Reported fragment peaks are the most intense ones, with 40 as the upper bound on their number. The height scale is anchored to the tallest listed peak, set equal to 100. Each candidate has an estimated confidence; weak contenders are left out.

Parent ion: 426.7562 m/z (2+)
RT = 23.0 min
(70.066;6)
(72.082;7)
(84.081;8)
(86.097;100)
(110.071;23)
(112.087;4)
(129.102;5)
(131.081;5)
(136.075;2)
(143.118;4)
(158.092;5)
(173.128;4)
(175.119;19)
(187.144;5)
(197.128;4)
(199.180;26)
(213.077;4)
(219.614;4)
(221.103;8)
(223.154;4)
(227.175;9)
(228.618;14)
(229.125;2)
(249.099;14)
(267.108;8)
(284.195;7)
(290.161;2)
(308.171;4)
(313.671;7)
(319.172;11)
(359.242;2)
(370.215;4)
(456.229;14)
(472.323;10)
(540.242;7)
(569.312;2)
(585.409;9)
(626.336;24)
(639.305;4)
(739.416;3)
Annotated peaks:
175.12	y1
319.17	y3
456.23	y4
228.62	y4++
569.31	y5
626.34	y6
313.67	y6++
739.42	y7
370.22	y7++
227.18	b2
284.20	b3
158.09	y1-NH3
219.61	y4-H2O++
199.18	a2
308.17	int. GLH
86.10	Imm-L/I
110.07	Imm-H
112.09	Imm-R-NH3
Candidate: LLGLHSGR, high
Modified residues: none; Formula: C37H65N13O10; Theoretical neutral mass: 851.4977 Da; Intensity explained: 70%; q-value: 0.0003; Precursor neutral mass: 851.498 Da; Order not fixed by the main ion series: S6-G7

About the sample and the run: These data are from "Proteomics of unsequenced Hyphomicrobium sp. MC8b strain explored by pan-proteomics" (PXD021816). In terms of species, the sample is from Hyphomicrobium sp. MC8b. Sample details: strain: MC8b; material: cells; medium: mineral minimal medium; time: exponential phase; genome: PRJEB40967. Enzyme: trypsin. The spectra were recorded on Q Exactive HF.